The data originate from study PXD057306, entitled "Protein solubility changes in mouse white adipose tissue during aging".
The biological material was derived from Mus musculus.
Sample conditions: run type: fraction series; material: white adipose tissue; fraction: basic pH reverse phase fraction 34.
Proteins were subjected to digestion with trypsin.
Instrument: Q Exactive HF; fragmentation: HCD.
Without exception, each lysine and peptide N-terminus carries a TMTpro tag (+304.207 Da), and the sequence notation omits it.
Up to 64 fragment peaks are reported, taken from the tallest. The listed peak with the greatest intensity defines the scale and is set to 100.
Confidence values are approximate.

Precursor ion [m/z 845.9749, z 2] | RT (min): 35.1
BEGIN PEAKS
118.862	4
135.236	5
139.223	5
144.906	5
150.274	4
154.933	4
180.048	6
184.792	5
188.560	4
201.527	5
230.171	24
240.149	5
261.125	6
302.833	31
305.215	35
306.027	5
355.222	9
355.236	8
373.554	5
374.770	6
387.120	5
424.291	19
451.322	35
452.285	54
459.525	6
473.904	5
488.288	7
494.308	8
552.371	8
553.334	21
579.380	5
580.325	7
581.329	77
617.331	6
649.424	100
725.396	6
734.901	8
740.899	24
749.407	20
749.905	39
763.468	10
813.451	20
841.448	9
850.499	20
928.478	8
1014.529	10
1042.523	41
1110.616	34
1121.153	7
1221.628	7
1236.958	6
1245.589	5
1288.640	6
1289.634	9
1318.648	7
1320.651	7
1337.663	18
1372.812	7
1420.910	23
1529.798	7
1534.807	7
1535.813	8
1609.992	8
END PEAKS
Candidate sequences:
1. FEPYSNPTK	99%
PTMs: only the fixed ones | Theoretical neutral mass: 1689.9223 Da | Matched intensity: 55% | Backbone bonds with an ion: 7 of 8 | Protein: Heterogeneous nuclear ribonucleoprotein M (Hnrnpm, Q9D0E1) | Taxon: Mus musculus | Measured neutral mass: 1689.935 Da
Ions assigned:
ion	m/z
internal PY	261.125
cleaved tag	305.215
a1	424.291
y1	451.322
b1	452.285
y2	552.371
a2	553.334
b2	581.329
y3	649.424
y4	763.468
a4	813.451
b4	841.448
y5	850.499
b5	928.478
a6	1014.529
b6	1042.523
y7	1110.616